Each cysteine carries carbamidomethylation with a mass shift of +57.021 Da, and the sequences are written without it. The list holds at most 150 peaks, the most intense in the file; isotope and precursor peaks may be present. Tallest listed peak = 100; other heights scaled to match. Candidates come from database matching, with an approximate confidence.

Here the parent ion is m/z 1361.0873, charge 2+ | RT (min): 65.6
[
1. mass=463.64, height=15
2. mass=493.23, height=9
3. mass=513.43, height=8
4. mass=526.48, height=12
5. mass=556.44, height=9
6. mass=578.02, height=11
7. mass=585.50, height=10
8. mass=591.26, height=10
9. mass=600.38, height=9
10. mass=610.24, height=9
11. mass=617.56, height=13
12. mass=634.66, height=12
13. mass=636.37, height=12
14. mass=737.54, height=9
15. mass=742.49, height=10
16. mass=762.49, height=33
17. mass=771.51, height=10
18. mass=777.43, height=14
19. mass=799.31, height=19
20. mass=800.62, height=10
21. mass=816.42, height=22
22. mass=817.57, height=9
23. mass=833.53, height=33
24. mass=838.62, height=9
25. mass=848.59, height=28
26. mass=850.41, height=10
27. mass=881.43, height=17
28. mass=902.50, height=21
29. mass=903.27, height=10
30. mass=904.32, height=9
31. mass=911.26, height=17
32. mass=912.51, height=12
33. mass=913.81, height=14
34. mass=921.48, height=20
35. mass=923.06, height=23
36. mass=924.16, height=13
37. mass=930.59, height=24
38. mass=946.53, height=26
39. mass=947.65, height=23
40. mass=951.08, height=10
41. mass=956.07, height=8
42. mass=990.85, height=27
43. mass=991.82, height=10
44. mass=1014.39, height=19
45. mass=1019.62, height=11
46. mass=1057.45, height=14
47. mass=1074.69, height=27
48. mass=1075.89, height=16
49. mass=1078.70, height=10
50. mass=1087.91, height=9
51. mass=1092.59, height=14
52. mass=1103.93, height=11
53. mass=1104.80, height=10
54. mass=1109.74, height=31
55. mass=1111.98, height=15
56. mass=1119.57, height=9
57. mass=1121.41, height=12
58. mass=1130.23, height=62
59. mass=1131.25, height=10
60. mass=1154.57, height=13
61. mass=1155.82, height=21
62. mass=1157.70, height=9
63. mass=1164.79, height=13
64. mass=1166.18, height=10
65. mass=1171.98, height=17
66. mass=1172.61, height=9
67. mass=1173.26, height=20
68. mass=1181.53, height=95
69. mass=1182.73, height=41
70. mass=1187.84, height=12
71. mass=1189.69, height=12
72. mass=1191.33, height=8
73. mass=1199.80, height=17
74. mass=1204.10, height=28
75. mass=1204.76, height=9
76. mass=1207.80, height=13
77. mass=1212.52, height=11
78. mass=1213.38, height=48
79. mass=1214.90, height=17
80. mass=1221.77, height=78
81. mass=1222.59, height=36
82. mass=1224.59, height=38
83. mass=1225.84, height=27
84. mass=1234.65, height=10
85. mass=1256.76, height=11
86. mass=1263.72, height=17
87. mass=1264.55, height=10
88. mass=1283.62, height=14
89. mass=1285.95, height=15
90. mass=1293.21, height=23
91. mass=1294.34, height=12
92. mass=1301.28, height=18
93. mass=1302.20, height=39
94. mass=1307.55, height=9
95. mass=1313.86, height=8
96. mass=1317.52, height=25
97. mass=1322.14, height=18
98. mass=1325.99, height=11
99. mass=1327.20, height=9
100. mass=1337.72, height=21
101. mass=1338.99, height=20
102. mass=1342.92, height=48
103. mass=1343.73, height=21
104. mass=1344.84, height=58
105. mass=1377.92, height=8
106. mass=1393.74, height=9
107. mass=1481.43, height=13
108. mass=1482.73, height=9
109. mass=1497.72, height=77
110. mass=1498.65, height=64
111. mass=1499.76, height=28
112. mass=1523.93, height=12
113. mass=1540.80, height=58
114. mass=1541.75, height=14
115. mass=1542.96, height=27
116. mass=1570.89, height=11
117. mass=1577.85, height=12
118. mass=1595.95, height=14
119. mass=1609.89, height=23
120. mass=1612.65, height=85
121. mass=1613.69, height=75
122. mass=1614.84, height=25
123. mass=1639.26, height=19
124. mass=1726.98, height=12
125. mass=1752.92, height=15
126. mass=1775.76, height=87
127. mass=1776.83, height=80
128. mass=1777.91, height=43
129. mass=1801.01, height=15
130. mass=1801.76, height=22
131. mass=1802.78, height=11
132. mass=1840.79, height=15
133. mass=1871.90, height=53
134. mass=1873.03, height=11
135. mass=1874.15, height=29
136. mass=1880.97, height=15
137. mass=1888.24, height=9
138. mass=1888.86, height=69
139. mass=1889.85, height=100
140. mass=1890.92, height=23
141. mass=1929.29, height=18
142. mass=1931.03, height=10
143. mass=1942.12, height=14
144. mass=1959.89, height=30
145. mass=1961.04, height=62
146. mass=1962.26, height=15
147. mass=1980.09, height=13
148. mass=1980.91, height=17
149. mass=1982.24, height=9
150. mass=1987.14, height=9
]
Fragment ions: 762.49 -> b(7) | 816.42 -> b(8)-NH3 | 817.57 -> b(8)-NH3 isotope | 833.53 -> b(8) | 850.41 -> y(8) | 921.48 -> y(9) | 946.53 -> b(9) | 956.07 -> b(17)-H2O^2 | 1092.59 -> b(10)-NH3 | 1109.74 -> b(10) | 1130.23 -> y(20)^2 | 1181.53 -> y(11) | 1221.77 -> b(22)^2 | 1224.59 -> b(11) | 1337.72 -> y(12) | 1497.72 -> y(13) | 1498.65 -> y(13) isotope | 1540.80 -> b(13) | 1541.75 -> b(13) isotope | 1612.65 -> y(14) | 1613.69 -> y(14) isotope | 1775.76 -> y(15) | 1776.83 -> y(15) isotope | 1871.90 -> b(16) | 1873.03 -> b(16) isotope | 1888.86 -> y(16) | 1959.89 -> y(17)
Match: YNNAPTTALYDCRPYAGGNNEVCT 0.99
Modified residues: only the fixed ones
Molecular formula: C114H169N33O41S2
Calculated mass: 2720.1595 Da
Share of listed intensity explained: 36%
Bonds covered: 11 of 23
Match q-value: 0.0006
Source protein: Matrix-associated zinc metalloprotease FibA (fibA, Q1CZD2)
Position in protein: 576-599
Peptide ends: one end was not made by the enzyme
Order taken from the database: Y1-A4, P5-T7, P14-Y15, G17-V22, C23-T24

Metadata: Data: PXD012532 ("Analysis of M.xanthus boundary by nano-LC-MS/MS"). Taxon: Myxococcus xanthus DK 1622. Recorded for this sample: strain: DK1622; material: colony cells from interaction zone; medium: CTT agar (1.5%); pairing: wild type with wild type (non-boundary); genotype: wild type. Protein digestion was performed with trypsin. The peptide ions were fragmented by CID; the mass spectrometer was LTQ Orbitrap Velos. Fragment masses are of low resolution, good to about 0.5 m/z.